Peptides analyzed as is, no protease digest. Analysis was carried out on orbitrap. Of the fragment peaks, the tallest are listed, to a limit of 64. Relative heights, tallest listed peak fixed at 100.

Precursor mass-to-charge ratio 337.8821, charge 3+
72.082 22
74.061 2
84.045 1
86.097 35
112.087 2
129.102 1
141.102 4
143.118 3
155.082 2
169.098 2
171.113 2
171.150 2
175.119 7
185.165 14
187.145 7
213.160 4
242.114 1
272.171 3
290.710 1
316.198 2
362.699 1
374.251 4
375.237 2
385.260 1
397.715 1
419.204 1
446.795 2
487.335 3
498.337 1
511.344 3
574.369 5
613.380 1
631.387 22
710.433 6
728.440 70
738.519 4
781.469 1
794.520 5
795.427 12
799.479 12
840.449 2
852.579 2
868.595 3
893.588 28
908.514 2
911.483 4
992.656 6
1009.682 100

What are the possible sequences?
LVAPGLSARK, probability 0.98

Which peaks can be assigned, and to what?
72.082 (imm V), 74.061 (y1++), 86.097 (imm L/I), 112.087 (imm R-NH3), 129.102 (y1-H2O+), 141.102 (internal-AP-CO), 143.118 (internal-VA-CO), 155.082 (internal-PG), 169.098 (internal-AP), 171.113 (internal-VA), 185.165 (a2+), 213.160 (b2+), 316.198 (y6++), 374.251 (y3+), 574.369 (y5+), 613.380 (y6-H2O+), 631.387 (y6+), 710.433 (y7-H2O+), 728.440 (y7+), 781.469 (y8-H2O+), 799.479 (y8+)

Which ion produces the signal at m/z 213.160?
The ion at m/z 213.160 is b2+, corresponding to the first 2 residues (LV), charge 1+.

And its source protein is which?
Avidin (AVD, P02701, Gallus gallus), residues 18 to 27.

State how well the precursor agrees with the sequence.
A theoretical m/z of 337.8818 puts the error at +0.8 ppm.